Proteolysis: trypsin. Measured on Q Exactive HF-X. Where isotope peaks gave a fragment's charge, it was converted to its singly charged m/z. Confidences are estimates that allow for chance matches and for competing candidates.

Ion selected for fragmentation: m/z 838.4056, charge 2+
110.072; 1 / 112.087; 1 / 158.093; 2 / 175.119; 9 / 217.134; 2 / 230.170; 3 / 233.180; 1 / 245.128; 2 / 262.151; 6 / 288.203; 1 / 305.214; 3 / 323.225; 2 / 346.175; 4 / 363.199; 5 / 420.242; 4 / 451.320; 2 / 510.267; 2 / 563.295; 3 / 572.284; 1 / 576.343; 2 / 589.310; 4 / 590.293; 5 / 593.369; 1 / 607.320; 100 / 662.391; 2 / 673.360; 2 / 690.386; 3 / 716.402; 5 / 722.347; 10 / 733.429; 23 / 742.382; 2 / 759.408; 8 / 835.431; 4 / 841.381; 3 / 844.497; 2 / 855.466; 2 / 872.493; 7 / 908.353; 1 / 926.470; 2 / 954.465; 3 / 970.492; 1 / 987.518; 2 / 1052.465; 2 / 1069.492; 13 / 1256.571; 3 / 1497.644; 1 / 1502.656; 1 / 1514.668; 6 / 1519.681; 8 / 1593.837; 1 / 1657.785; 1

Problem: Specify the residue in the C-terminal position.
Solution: Arginine, i.e. R.

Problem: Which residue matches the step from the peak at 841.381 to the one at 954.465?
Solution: The two peaks differ by 113.084; this matches leucine or isoleucine (L/I), residue mass 113.084.

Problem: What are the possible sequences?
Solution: {"[+304.2071]-DRNC[+47.9847]LDPFTSR": "90%"}

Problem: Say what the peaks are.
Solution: y5 (607.320), b6 (1069.492), y6 (722.347), y1 (175.119), y2 (262.151), y5-NH3 (590.293), y3 (363.199), y5-H2O (589.310), b1 (420.242), y3-NH3 (346.175), y7 (835.431), b3 (690.386), y10 (1256.571), b5 (954.465), b4 (841.381), cleaved tag (305.214), a5 (926.470), y4 (510.267), y2-NH3 (245.128), b6-NH3 (1052.465), b3-NH3 (673.360), b2 (576.343), y1-NH3 (158.093), a3 (662.391), R-NH3 immonium (112.087)

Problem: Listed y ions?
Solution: y1, y2, y3, y4, y5, y6, y7 and y10.

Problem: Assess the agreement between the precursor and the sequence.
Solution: Expected m/z 838.4051; deviation +0.6 ppm.

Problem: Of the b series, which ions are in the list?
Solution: b1, b2, b3, b4, b5 and b6.